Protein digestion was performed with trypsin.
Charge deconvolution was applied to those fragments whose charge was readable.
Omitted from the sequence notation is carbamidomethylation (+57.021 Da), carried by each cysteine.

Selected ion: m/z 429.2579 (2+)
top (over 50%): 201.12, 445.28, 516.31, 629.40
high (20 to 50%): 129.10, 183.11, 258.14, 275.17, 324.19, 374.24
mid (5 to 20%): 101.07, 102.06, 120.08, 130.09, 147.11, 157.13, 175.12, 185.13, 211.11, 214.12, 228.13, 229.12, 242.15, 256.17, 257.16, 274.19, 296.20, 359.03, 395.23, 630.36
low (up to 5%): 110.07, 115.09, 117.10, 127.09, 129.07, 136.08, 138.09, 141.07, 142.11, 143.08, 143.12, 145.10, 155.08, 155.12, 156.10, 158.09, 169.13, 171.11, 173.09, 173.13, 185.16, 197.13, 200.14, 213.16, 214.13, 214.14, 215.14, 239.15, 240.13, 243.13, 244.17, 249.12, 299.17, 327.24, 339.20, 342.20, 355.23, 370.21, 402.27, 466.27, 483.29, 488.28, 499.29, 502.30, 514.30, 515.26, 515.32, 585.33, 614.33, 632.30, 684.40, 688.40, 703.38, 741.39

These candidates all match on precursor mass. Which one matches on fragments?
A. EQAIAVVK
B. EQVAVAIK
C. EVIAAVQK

Final answer: C, EVIAAVQK.

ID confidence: firm
Peak assignments: 147.11 = y1 +K, 275.17 = y2 +Q, 374.24 = y3 +V, 445.28 = y4 +A, 516.31 = y5 +A, 629.40 = y6 +I, 229.12 = b2 +EV, 342.20 = b3 +I, 129.10 = y1-H2O, 130.09 = y1-NH3, 257.16 = y2-H2O, 258.14 = y2-NH3, 499.29 = y5-NH3, 211.11 = b2-H2O, 324.19 = b3-H2O, 395.23 = b4-H2O, 466.27 = b5-H2O, 102.06 = a1, 201.12 = a2, 115.09 = AA-CO internal, 143.08 = AA internal, 143.12 = AV-CO internal, 157.13 = IA-CO internal, 171.11 = AV internal, 185.13 = IA internal, 185.16 = VI-CO internal, 200.14 = VQ-CO internal, 213.16 = VI internal, 228.13 = VQ internal, 242.15 = AAV internal, 256.17 = IAA internal, 299.17 = AVQ internal, 355.23 = VIAA internal, 370.21 = AAVQ internal, 101.07 = immonium Q